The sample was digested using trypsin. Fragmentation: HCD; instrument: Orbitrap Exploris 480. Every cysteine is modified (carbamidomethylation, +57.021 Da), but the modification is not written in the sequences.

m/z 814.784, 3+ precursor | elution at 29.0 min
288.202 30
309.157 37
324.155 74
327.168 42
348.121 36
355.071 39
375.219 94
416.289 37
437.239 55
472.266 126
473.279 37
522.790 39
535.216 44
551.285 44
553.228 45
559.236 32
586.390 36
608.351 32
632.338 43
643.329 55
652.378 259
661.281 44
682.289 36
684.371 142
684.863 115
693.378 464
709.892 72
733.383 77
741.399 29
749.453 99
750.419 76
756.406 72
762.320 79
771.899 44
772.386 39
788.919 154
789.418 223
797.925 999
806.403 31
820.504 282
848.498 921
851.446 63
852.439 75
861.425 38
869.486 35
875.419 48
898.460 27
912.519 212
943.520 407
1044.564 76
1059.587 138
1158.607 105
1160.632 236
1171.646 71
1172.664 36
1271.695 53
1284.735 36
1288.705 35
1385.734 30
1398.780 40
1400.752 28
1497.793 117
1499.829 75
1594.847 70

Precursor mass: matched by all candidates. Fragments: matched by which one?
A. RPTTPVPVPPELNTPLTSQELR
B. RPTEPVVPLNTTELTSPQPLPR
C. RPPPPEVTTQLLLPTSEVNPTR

RPTTPVPVPPELNTPLTSQELR, choice A. Count the b and y ions that match: 22 for A, 1 for B and 0 for C.

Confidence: almost certain, 99%
Ions assigned: y(2) at 288.202, internal PPE at 324.155, b(7)²⁺ at 375.219, internal PPEL at 437.239, y(8)²⁺ at 472.266, b(9)²⁺ at 473.279, y(9)²⁺ at 522.790, internal PPELN at 551.285, y(5) at 632.338, b(6) at 652.378, y(6) at 733.383, b(14)²⁺ at 750.419, y(14)-H2O²⁺ at 788.919, y(14)-NH3²⁺ at 789.418, y(14)²⁺ at 797.925, a(8) at 820.504, b(8) at 848.498, y(8) at 943.520, y(9) at 1044.564, y(10) at 1158.607, b(11) at 1171.646, y(11) at 1271.695, b(12) at 1284.735, b(13) at 1398.780, y(12) at 1400.752, y(13) at 1497.793, b(14) at 1499.829, y(14) at 1594.847